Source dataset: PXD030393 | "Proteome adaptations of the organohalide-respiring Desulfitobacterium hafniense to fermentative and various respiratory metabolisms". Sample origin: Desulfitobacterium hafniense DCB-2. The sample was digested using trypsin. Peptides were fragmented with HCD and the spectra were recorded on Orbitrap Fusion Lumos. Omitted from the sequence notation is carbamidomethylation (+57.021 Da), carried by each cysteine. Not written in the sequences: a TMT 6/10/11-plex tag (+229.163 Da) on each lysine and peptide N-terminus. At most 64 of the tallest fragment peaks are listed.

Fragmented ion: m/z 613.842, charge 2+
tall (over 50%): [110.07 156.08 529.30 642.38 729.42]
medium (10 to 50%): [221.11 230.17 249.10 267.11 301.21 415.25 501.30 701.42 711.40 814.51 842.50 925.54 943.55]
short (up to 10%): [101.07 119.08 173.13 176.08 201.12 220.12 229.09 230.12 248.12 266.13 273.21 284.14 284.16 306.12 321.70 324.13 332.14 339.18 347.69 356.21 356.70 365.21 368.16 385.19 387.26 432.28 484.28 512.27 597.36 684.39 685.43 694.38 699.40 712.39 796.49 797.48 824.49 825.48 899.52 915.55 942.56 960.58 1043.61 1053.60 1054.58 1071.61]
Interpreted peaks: 156.08 -> y1, 284.14 -> y2, 385.19 -> y3, 301.21 -> b1, 415.25 -> b2, 529.30 -> b3, 642.38 -> b4, 729.42 -> b5, 842.50 -> b6, 943.55 -> b7, 1071.61 -> b8, 266.13 -> y2-H2O, 267.11 -> y2-NH3, 368.16 -> y3-NH3, 512.27 -> b3-NH3, 711.40 -> b5-H2O, 712.39 -> b5-NH3, 824.49 -> b6-H2O, 825.48 -> b6-NH3, 925.54 -> b7-H2O, 1053.60 -> b8-H2O, 1054.58 -> b8-NH3, 273.21 -> a1, 387.26 -> a2, 501.30 -> a3, 701.42 -> a5, 814.51 -> a6, 915.55 -> a7, 1043.61 -> a8, 173.13 -> LS-CO internal, 201.12 -> LS internal, 229.09 -> NN internal, 230.12 -> TQ internal, 101.07 -> immonium Q, 110.07 -> immonium H, 230.17 -> whole tag
First choice: ANNLSITQH
Confidence: 99%
Monoisotopic mass: 1225.6618 Da | Intensity explained: 84% | Backbone bonds with an ion: 8 of 8 | Residues whose order the peaks leave open: none